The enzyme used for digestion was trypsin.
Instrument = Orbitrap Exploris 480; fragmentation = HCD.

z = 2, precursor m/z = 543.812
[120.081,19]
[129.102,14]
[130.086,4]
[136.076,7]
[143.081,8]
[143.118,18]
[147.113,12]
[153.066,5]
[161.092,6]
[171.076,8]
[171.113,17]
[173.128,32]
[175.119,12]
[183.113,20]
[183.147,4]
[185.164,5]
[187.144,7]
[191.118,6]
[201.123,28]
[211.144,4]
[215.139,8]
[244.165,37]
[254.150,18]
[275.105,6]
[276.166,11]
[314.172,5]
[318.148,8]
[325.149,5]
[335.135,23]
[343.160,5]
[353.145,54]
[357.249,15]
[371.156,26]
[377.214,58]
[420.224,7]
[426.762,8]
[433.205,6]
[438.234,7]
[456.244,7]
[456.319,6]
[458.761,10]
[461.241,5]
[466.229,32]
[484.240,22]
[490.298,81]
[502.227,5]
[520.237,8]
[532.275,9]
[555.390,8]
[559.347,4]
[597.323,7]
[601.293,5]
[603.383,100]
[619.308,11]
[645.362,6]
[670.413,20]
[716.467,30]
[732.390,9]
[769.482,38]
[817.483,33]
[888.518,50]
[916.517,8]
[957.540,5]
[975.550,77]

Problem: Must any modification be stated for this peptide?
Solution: Yes. Present: cyclisation to pyroglutamate on the N-terminus.

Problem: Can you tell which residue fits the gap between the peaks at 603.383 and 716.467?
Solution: The spacing of 113.084 matches leucine or isoleucine (L/I), whose residue mass is 113.084.

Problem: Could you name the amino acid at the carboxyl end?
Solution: That is arginine (R).

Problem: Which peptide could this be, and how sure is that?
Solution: (pyro)-QASTLLLTTR
Conf.: 0.99

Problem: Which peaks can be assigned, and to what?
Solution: 175.12 y1 | 276.17 y2 | 377.21 y3 | 490.30 y4 | 603.38 y5 | 716.47 y6 | 371.16 b4 | 484.24 b5 | 597.32 b6 | 353.15 b4-H2O | 466.23 b5-H2O | 343.16 a4 | 456.24 a5

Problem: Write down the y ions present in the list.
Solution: y1, y2, y3, y4, y5 and y6.